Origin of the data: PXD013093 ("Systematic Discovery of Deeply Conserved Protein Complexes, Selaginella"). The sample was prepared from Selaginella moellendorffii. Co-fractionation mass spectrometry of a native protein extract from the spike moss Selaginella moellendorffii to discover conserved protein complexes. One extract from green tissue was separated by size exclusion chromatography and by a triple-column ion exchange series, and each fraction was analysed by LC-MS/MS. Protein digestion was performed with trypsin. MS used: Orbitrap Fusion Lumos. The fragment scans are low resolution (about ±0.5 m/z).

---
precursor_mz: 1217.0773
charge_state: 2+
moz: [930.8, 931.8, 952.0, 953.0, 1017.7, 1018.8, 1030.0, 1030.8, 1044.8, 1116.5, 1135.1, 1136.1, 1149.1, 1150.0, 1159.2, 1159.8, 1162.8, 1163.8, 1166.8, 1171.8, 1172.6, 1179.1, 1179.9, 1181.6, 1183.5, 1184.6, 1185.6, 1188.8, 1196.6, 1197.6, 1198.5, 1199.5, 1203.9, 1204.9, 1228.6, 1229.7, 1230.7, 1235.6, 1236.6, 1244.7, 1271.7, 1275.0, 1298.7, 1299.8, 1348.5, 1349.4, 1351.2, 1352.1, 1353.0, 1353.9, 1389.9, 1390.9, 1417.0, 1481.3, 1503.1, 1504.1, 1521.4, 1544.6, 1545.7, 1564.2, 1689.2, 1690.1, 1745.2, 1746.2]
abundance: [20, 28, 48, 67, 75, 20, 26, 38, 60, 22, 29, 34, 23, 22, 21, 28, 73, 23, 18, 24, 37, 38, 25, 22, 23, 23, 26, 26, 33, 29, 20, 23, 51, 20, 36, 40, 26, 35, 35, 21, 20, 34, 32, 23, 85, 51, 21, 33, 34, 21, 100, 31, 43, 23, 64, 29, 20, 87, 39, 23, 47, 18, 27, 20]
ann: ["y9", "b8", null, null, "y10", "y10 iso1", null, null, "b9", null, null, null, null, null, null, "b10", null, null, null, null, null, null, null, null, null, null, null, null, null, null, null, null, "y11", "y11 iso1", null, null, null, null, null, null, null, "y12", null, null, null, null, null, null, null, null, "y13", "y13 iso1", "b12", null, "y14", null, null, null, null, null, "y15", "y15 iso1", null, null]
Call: LADAM[Oxidation]VQWIDAWSDINSPEGAK
Conf.: highly likely
Modified residues: oxidation on M5
Calculated mass: 2432.1318 Da
Precursor mass error: +3.4 ppm
Share of listed intensity explained: 29%
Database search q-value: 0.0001
Taxon: Selaginella moellendorffii
Observed mass: 2432.140 Da